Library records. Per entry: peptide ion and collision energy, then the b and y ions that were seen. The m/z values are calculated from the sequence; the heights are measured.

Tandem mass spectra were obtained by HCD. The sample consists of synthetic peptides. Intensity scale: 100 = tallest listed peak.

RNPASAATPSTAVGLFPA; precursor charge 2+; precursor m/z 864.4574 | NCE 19
```text
187.11|100 (y2)
271.15|5 (b2)
334.18|36 (y3)
504.28|5 (y5)
526.27|4 (b5)
563.29|7 (b12^2+)
597.31|6 (b6)
603.35|6 (y6)
612.82|8 (b13^2+)
641.33|25 (b14^2+)
668.35|16 (b7)
697.87|49 (b15^2+)
769.40|57 (b8)
771.41|90 (b16^2+)
819.93|6 (b17^2+)
959.52|25 (y10)
1054.53|4 (b11)
1060.57|6 (y11)
1125.56|12 (b12)
1224.63|15 (b13)
1281.65|6 (b14)
1394.74|26 (b15)
1541.81|67 (b16)
```

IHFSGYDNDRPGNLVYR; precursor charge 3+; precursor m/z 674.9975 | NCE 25
```text
175.12|2 (y1)
243.13|1 (b4^2+)
251.15|44 (b2)
338.18|1 (y2)
398.22|12 (b3)
409.73|1 (y7^2+)
485.25|2 (b4)
487.78|5 (y8^2+)
542.27|1 (b5)
602.32|7 (y10^2+)
603.27|1 (b10^2+)
659.83|1 (y11^2+)
705.34|1 (b6)
737.33|1 (b13^2+)
741.36|1 (y12^2+)
769.87|7 (y13^2+)
793.87|1 (b14^2+)
813.39|30 (y14^2+)
818.45|2 (y7)
820.36|1 (b7)
843.41|1 (b15^2+)
886.92|100 (y15^2+)
924.94|1 (b16^2+)
955.45|1 (y16^2+)
974.55|1 (y8)
1049.43|1 (b9)
```

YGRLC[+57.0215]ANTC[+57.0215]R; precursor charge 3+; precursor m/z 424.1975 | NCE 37
```text
168.08|1 (y2^2+)
175.12|57 (y1)
189.10|2 (b3^2+)
218.60|1 (y3^2+)
221.09|2 (b2)
245.64|3 (b4^2+)
311.14|1 (y5^2+)
325.66|2 (b5^2+)
335.15|39 (y2)
361.18|3 (b6^2+)
377.19|33 (b3)
436.20|60 (y3)
490.28|15 (b4)
525.75|7 (y8^2+)
550.24|48 (y4)
554.26|100 (y9^2+)
621.28|29 (y5)
650.31|19 (b5)
721.35|9 (b6)
781.31|17 (y6)
835.39|4 (b7)
894.39|12 (y7)
```

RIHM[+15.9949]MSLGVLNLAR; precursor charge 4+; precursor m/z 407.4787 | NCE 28
```text
175.12|22 (y1)
246.16|25 (y2)
343.17|12 (b5^2+)
359.24|28 (y3)
386.68|36 (b6^2+)
407.25|96 (b3)
443.23|14 (b7^2+)
471.74|100 (b8^2+)
473.28|71 (y4)
521.27|13 (b9^2+)
577.81|3 (b10^2+)
586.37|12 (y5)
772.36|3 (b6)
942.46|27 (b8)
1041.53|5 (b9)
```

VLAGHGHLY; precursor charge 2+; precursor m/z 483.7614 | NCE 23
```text
182.08|81 (y1)
213.16|44 (b2)
295.17|18 (y2)
377.69|57 (y7^2+)
393.22|54 (b8^2+)
434.23|47 (y8^2+)
626.30|9 (y5)
672.36|31 (b7)
683.33|16 (y6)
754.36|100 (y7)
867.45|9 (y8)
```

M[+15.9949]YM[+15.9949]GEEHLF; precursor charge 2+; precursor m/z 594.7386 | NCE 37
```text
166.09|81 (y1)
279.17|68 (y2)
311.11|74 (b2)
416.23|100 (y3)
458.14|33 (b3)
545.27|37 (y4)
644.21|15 (b5)
731.34|100 (y6)
773.25|38 (b6)
878.37|51 (y7)
```

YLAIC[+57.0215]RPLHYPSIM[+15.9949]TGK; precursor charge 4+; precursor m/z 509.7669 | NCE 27
```text
147.11|3 (y1)
204.13|1 (y2)
277.15|12 (b2)
305.18|1 (y3)
348.19|1 (b3)
375.20|22 (y7^2+)
375.54|1 (b9^3+)
389.21|2 (b6^2+)
452.22|1 (y4)
456.73|6 (y8^2+)
494.28|1 (b8^2+)
525.26|1 (y9^2+)
525.93|1 (y13^3+)
562.81|17 (b9^2+)
563.63|8 (y14^3+)
565.30|1 (y5)
587.30|100 (y15^3+)
625.00|37 (y16^3+)
630.33|4 (y11^2+)
644.34|3 (b10^2+)
652.33|4 (y6)
708.38|2 (y12^2+)
749.39|32 (y7)
777.41|1 (b6)
788.39|5 (y13^2+)
844.93|3 (y14^2+)
880.45|2 (y15^2+)
912.45|3 (y8)
987.54|1 (b8)
1124.60|1 (b9)
```